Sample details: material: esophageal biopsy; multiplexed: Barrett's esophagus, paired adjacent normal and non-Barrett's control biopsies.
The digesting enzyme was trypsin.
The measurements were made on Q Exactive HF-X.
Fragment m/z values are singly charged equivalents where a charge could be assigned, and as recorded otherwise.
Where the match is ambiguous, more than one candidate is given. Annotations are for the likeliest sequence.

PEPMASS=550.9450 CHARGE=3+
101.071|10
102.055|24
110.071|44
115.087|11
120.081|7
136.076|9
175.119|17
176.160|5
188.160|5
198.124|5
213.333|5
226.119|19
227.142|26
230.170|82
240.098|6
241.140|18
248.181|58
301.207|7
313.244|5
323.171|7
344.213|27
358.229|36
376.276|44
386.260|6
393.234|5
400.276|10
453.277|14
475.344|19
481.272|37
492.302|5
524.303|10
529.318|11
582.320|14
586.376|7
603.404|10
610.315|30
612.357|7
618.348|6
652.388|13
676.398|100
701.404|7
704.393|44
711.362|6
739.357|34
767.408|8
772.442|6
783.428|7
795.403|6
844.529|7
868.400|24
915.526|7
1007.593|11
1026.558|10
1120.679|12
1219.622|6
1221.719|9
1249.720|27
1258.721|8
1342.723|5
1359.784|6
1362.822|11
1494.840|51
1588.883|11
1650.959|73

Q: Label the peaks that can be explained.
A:
| m/z | ion |
|---|---|
| 652.388 | y3 +K[TMT6plex]EF |
| 783.428 | y4 +M |
| 344.213 | b1 +[TMT6plex]-N |
| 481.272 | b2 +H |
| 241.140 | b2^2 |
| 610.315 | b3 +E |
| 739.357 | b4 +E |
| 868.400 | b5 +E |
| 453.277 | a2 |
| 582.320 | a3 |
| 711.362 | a4 |
| 618.348 | int. EMK[TMT6plex] |
| 102.055 | imm. E |
| 110.071 | imm. H |
| 120.081 | imm. F |
| 230.170 | intact tag |

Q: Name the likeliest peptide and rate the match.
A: {"[TMT6plex]-NHEEEMK[TMT6plex]EF": 0.99}

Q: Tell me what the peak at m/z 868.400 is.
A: The peak at m/z 868.400 is the ion b5, which here means the first 5 residues (NHEEE), charge 1+.

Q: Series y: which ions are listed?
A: y3 and y4.

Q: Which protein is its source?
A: Keratin, type I cytoskeletal 15 (KRT15, P19012), residues 243 to 251; it is shared, with other genes numbering 1.

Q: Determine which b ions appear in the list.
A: b1, b2, b3, b4 and b5.